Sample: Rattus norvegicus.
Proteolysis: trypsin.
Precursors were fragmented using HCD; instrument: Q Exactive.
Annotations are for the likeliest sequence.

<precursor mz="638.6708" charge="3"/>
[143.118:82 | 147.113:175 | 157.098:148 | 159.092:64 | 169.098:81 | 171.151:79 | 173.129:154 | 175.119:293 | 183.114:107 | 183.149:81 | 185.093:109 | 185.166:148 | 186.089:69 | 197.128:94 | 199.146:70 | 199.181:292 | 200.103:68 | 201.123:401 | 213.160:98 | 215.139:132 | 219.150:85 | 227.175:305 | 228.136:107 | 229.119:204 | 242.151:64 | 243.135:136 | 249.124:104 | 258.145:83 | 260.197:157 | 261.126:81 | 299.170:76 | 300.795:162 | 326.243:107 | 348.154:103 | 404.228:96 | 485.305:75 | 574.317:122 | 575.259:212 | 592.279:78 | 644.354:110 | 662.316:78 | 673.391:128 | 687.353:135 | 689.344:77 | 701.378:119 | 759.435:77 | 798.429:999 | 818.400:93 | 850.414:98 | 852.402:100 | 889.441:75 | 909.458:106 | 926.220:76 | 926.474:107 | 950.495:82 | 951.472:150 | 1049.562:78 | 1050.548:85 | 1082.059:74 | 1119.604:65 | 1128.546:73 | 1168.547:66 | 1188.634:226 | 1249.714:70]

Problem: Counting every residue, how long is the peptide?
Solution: 18 residues in total.

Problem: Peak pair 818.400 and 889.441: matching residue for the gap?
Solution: The difference is 71.041, which corresponds to alanine (A), residue mass 71.037.

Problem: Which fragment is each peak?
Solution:
ion	m/z
y1+ +R	175.119
y5+	644.354
y6+ +G	701.378
y7+ +P	798.429
b2+ +QL	242.151
b6+	662.316
b8+ +VG	818.400
b9+ +A	889.441
y8-NH3+	909.458
int(AVG)	228.136
int(SAV)	258.145
int(AVQ)	299.170

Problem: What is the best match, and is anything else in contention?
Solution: {"QLFDSAVGAVQPGPMLQR": "98%"}

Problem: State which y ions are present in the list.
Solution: y1, y5, y6 and y7.